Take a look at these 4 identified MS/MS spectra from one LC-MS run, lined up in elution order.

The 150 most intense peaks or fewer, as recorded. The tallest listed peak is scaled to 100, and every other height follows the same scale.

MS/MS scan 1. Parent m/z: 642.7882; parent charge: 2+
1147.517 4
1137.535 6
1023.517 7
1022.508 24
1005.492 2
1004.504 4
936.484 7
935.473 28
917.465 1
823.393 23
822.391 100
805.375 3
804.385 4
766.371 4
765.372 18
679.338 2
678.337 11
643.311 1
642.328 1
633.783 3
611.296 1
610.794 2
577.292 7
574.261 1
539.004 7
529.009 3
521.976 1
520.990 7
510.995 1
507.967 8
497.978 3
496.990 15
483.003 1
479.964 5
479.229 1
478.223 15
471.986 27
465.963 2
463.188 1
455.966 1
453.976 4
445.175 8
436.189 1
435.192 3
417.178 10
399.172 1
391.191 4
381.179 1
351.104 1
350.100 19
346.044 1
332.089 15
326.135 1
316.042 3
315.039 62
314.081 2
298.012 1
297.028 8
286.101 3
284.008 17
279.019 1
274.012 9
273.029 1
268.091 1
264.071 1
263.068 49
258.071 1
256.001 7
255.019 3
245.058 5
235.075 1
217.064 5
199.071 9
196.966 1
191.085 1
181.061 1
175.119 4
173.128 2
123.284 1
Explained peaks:
y1 +R 175.119
y3 +SE 391.191
y4 +S 478.223
y5 +V 577.292
y6 +T 678.337
y7 +S 765.372
y8 +G 822.391
y9 +I 935.473
y10 +S 1022.508
y11 +D 1137.535
b2 +M[+15.9949]D 263.068
b3 +S 350.100
b4 +I 463.188
y8-H2O 804.385
y9-H2O 917.465
y10-H2O 1004.504
b2-CH4SO 199.071
b2-H2O 245.058
b3-CH4SO 286.101
b3-H2O 332.089
b4-H2O 445.175
a2 235.075
a4 435.192
prec-H2O(2+) 633.783
b2 13C 264.071
b3 13C 351.104
y4 13C 479.229
y6 13C 679.338
y7 13C 766.371
y8 13C 823.393
y9 13C 936.484
y10 13C 1023.517
Best candidate: M[+15.9949]DSIGSTVSSER, confident, 99%
Theoretical neutral mass: 1283.5663 Da; Protein match: Max dimerization protein 1 (MXD1, Q05195)

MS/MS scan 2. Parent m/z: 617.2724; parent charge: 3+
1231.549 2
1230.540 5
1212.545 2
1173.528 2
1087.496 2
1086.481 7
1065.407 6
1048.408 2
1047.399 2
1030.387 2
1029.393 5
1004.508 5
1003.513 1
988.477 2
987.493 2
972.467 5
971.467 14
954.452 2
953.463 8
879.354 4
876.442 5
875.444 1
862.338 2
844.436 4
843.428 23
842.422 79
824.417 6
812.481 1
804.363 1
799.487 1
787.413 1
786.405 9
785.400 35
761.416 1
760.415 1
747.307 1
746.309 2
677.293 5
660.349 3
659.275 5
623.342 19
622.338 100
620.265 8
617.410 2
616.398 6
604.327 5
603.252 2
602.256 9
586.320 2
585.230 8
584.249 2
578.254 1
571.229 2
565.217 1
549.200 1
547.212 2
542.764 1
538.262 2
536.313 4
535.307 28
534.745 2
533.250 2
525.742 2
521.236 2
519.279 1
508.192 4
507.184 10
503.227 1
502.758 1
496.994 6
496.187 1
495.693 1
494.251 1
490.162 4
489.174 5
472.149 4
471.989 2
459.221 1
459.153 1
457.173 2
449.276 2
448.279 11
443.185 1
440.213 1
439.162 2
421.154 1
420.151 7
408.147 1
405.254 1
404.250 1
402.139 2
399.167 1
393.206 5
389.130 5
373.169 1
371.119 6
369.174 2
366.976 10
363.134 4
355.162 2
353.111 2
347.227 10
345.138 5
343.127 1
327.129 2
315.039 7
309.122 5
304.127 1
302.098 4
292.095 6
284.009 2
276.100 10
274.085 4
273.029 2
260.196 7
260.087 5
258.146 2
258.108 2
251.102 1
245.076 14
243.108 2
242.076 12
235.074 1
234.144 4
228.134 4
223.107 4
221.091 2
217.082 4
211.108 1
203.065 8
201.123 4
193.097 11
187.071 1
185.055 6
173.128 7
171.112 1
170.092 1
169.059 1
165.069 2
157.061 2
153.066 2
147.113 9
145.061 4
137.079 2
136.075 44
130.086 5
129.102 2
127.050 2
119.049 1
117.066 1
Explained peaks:
y1 +K 147.113
y2 +I 260.196
y3 +S 347.227
y4 +T 448.279
y5 +S 535.307
y6 +S 622.338
y7 +Y 785.400
y7(2+) 393.206
y8 +G 842.422
y9 +E 971.467
y10 +D 1086.481
y11 +S 1173.528
y12 +G 1230.540
b2 +GS 145.061
b3 +M[+15.9949] 292.095
b4 +Q 420.151
b5 +S 507.184
b6 +L 620.265
b7 +G 677.293
b9 +SD 879.354
b11 +EG 1065.407
y1-H2O 129.102
y1-NH3 130.086
y6-H2O 604.327
y8-H2O 824.417
y9-H2O 953.463
y9-NH3 954.452
y10-H2O(2+) 534.745
y11-H2O(2+) 578.254
y12-H2O 1212.545
b2-H2O 127.050
b3-H2O 274.085
b4-H2O 402.139
b5-CH4SO 443.185
b5-H2O 489.174
b5-NH3 490.162
b6-H2O 602.256
b7-H2O 659.275
b8-H2O 746.309
b9-NH3 862.338
b11-H2O 1047.399
a2 117.066
int(EG-H2O) 169.059
int(LG) 171.112
int(SL-CO) 173.128
int(SD-H2O) 185.055
int(EG) 187.071
int(GY-CO) 193.097
int(SL) 201.123
int(SD) 203.065
int(DE-CO) 217.082
int(GY) 221.091
int(YS-CO) 223.107
int(SM[+15.9949]) 235.074
int(GSD-H2O) 242.076
int(DE) 245.076
int(YS) 251.102
int(SLG) 258.146
int(GSD) 260.087
int(M[+15.9949]Q) 276.100
int(DEG) 302.098
int(SM[+15.9949]Q) 363.134
int(LGSD) 373.169
int(GSDE) 389.130
immonium Y 136.075
immonium Y 13C 137.079
b4 13C 421.154
b5 13C 508.192
y5 13C 536.313
y6 13C 623.342
b8-H2O 13C 747.307
y7 13C 786.405
y7 13C2 787.413
y8 13C 843.428
y8 13C2 844.436
y9 13C 972.467
b11-H2O 13C 1048.408
y12 13C 1231.549
Best candidate: GSM[+15.9949]QSLGSDEGYSSTSIK, confident, 99%
Theoretical neutral mass: 1848.8047 Da; Protein match: Max dimerization protein 1 (MXD1, Q05195)

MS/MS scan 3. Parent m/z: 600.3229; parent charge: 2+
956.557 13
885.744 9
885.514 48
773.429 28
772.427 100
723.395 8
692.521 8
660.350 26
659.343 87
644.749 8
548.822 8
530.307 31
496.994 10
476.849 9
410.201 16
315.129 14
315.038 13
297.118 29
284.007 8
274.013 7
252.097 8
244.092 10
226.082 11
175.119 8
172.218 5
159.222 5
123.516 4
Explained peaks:
y1 +R 175.119
y4 +QQV 530.307
y5 +E 659.343
y6 +L 772.427
y7 +L 885.514
y8 +A 956.557
b2 +Q[+0.9840]N 244.092
b3 +A 315.129
b2-H2O 226.082
b3-H2O 297.118
b4-H2O 410.201
y5 13C 660.350
y6 13C 773.429
Best candidate: Q[+0.9840]NALLEQQVR, fairly confident, 85% or QN[+0.9840]ALLEQQVR, doubtful, 15%
Positional isomers that this scan does not fully resolve.
Theoretical neutral mass: 1198.6306 Da; Protein match: Protein max (MAX, P61244)

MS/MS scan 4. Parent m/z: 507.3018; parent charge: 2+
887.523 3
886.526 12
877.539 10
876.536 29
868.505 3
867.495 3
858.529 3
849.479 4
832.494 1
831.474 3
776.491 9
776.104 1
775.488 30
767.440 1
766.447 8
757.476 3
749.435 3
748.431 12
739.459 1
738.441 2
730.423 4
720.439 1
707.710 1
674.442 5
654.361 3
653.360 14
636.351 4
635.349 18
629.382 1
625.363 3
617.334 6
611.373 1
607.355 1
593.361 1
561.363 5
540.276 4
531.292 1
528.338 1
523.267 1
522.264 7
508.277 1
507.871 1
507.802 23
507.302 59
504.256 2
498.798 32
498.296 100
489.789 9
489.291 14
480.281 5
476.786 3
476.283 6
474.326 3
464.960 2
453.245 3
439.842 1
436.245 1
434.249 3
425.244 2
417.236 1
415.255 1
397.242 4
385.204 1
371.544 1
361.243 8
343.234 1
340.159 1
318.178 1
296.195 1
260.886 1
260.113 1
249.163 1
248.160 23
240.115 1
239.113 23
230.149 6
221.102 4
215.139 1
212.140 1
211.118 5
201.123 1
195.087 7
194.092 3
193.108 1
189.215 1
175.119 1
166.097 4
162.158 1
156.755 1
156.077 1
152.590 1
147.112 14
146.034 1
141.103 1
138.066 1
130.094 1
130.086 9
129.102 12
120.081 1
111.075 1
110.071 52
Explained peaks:
y1 +K 147.112
y2 +T 248.160
y3 +L 361.243
y4 +L 474.326
y5 +S 561.363
y6 +L 674.442
y7 +T 775.488
y8 +T 876.536
b2 +HT 239.113
b3 +T 340.159
b4 +L 453.245
b5 +S 540.276
b6 +L 653.360
b7 +L 766.447
b8 +T 867.495
b8(2+) 434.249
y1-H2O 129.102
y1-NH3 130.086
y2-H2O 230.149
y3-H2O 343.234
y7-H2O 757.476
y8-H2O 858.529
b2-H2O 221.102
b5-H2O 522.264
b6-H2O 635.349
b6-H2O(2+) 318.178
b7-H2O 748.431
b8-H2O 849.479
b8-H2O(2+) 425.244
a2 211.118
a6 625.363
prec-H2O(2+) 498.296
prec(2+) 507.302
int(LS) 201.123
int(TL) 215.139
int(TLSL) 415.255
immonium H 110.071
immonium H 13C 111.075
b2 13C 240.115
y2 13C 249.163
prec-H2O(2+) 13C 498.798
prec(2+) 13C 507.802
b5-H2O 13C 523.267
b6-H2O 13C 636.351
b6 13C 654.361
b7-H2O 13C 749.435
y7 13C 776.491
b8 13C 868.505
y8 13C 877.539
Best candidate: HTTLSLLTK, confident, 99%
Theoretical neutral mass: 1012.5917 Da; Protein match: Max dimerization protein 1 (MXD1, Q05195)

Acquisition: The sample analysed here came from Homo sapiens. The enzyme used for digestion was trypsin. The fragments were produced by HCD.